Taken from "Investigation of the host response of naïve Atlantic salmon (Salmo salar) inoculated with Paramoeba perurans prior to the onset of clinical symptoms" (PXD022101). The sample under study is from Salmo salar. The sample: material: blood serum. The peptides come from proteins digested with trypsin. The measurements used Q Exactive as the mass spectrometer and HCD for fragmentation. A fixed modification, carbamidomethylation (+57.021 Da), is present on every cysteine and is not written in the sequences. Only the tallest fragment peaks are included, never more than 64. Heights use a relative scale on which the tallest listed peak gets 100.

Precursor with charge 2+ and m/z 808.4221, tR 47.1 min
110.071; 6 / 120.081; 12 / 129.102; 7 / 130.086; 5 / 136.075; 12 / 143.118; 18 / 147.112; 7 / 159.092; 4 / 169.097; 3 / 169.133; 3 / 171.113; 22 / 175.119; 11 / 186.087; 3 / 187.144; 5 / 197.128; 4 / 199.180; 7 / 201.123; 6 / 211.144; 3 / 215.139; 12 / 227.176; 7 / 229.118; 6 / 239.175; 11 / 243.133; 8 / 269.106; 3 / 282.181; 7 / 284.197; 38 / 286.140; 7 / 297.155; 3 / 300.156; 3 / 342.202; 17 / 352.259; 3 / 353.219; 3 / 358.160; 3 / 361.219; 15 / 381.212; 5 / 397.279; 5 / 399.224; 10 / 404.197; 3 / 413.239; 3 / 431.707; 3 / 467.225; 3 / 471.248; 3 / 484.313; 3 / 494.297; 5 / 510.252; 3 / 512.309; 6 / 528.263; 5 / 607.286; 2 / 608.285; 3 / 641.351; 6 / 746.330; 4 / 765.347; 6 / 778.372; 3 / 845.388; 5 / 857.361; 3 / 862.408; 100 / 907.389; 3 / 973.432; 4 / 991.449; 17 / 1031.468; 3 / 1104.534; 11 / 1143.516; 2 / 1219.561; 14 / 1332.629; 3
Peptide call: GLLLDLEPGTMDSVR
How sure: almost certain
Other possibilities: -
Chemical formula: C69H118N18O24S; Mass error: +0.6 ppm; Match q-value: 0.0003; From protein: Tubulin beta chain (LOC106566109, A0A1S3LF35); Residues: 63-77; Taxon: Salmo salar; Residues the ladder does not order: G1-L2, G9-T10, M11-D12, S13-V14
Identified fragments:
mz,ion
143.118,a2
171.113,b2
175.119,y1
199.180,int LL-CO
201.123,int LD-CO
215.139,int LE-CO
227.176,int LL
229.118,int LD
243.133,int LE
284.197,b3
342.202,int LLD
358.160,int DLE
361.219,y3
397.279,b4
431.707,y8 2+
471.248,int LDLE
484.313,a5
494.297,b5-H2O
512.309,b5
607.286,y5
765.347,y7
845.388,y8-NH3
862.408,y8
973.432,y9-H2O
991.449,y9
1104.534,y10
1219.561,y11